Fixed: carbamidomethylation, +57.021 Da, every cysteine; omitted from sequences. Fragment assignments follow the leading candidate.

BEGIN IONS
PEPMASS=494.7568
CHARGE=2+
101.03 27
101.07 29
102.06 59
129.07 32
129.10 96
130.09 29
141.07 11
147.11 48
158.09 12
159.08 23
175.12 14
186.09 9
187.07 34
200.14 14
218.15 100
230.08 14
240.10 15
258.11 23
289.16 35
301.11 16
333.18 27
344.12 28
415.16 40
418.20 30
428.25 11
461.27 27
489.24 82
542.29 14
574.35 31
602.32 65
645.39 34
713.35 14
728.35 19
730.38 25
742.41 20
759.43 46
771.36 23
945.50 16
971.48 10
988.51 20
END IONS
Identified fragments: 101.03 = b1; 102.06 = immonium E; 129.10 = y1-H2O; 130.09 = y1-NH3; 147.11 = y1; 158.09 = internal NA-CO; 159.08 = internal DA-CO; 186.09 = internal NA; 187.07 = internal DA; 200.14 = y2-H2O; 218.15 = y2; 230.08 = b2; 333.18 = y3; 344.12 = b3; 415.16 = b4; 428.25 = internal ALKD; 461.27 = y4; 574.35 = y5; 645.39 = y6; 742.41 = y7-NH3; 759.43 = y7; 771.36 = b7; 988.51 = prec
First choice: (+43.01)-GENALKDAK
Chance of being right: 0.90
Molecular formula: C40H69N13O16; Calculated mass: 987.4985 Da; Mass error: +0.5 ppm; Cleavages seen: 8 of 8; Taxon: Homo sapiens; Precursor neutral mass: 987.499 Da; Order taken from the database: none

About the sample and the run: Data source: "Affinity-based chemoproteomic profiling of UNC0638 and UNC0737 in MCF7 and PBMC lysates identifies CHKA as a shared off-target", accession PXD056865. Species sampled: Homo sapiens. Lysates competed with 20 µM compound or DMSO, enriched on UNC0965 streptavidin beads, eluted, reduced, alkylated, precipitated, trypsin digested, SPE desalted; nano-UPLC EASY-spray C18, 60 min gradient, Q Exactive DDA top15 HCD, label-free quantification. Experimental condition: strain: peripheral blood mononuclear cells; material: whole cell lysate; extract: affinity pull-down on immobilised UNC0965 (biotinylated UNC0638). Digestion of the proteins employed trypsin. MS/MS acquired on Q Exactive. Fragments with a clear isotope pattern were recalculated as singly charged ions.